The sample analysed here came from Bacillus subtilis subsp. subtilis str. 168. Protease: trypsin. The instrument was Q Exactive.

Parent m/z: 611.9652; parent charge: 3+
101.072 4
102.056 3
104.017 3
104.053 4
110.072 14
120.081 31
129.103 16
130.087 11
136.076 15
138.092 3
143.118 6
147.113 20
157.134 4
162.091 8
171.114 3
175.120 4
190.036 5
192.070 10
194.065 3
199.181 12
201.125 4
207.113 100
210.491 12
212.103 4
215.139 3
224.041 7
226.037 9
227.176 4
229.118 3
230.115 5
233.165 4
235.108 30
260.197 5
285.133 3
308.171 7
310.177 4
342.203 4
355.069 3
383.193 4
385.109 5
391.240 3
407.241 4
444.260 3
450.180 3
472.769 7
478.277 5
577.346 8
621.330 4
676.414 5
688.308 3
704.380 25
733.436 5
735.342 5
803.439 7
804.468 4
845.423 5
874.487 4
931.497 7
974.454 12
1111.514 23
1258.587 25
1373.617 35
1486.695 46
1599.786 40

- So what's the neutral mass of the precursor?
  Computed: 1832.874 Da. Method: (m/z − 1.00728) × 3.

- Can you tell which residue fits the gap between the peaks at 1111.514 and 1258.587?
  Gap: 147.073 | Match: phenylalanine (F) | Residue mass: 147.068

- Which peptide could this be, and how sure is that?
  * SFIIDFHEYRESYK (very high, 99%)

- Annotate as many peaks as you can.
  102.056 is imm E; 110.072 is imm H; 120.081 is imm F; 129.103 is y1-H2O; 130.087 is y1-NH3; 136.076 is imm Y; 147.113 is y1; 199.181 is int II-CO; 201.125 is int ID-CO; 207.113 is a2; 227.176 is int II; 229.118 is int ID; 235.108 is b2; 285.133 is int FH; 310.177 is y2; 342.203 is int IID; 735.342 is y11-NH3++; 845.423 is y6; 974.454 is y7; 1111.514 is y8; 1258.587 is y9; 1373.617 is y10; 1486.695 is y11; 1599.786 is y12

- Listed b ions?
  b2.

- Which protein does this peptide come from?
  Uncharacterized metallophosphoesterase-like protein YydB (yydB, Q45600), residues 339 to 352.